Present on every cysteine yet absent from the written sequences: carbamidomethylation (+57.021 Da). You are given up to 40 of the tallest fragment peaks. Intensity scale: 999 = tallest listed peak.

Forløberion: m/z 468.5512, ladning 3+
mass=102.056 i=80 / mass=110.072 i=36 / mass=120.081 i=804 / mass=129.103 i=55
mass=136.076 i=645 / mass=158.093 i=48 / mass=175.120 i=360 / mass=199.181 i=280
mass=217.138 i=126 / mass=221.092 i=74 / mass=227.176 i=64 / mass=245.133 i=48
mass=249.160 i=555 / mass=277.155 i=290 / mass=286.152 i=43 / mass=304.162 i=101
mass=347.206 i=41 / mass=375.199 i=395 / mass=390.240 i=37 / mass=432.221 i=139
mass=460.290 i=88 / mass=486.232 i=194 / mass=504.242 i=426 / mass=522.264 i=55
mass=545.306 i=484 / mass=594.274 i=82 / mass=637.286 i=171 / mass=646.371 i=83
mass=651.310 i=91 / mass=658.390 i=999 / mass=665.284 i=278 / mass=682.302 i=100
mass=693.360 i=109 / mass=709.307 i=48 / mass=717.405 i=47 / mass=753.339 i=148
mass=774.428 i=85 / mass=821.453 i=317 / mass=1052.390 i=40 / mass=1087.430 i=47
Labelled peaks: 175.120 (y_1); 304.162 (y_2); 375.199 (y_3); 504.242 (y_4); 651.310 (y_5); 227.176 (b_2); 682.302 (b_7); 753.339 (b_8); 158.093 (y_1-NH3); 286.152 (y_2-H2O); 486.232 (y_4-H2O); 199.181 (a_2); 102.056 (E immonium); 120.081 (F immonium)
Leading candidate: LITTGGDAFEAER + an aluminium ion in place of three protons (+23.958 Da) (site open)
Match confidence: 0.90
Neutral mass: 1402.632 Da

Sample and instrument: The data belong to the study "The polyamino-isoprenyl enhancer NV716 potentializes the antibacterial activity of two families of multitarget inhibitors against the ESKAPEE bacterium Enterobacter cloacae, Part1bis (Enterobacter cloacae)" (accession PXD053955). Biological source: Enterobacter cloacae. The sample: strain: ATCC 23355; material: cell lysate; extract: streptavidin enrichment of click-labelled proteins. Protease: trypsin. The instrument was Q Exactive Plus. Peaks come from MaxQuant's processed lists, in which most multiply charged fragments are given as 1+.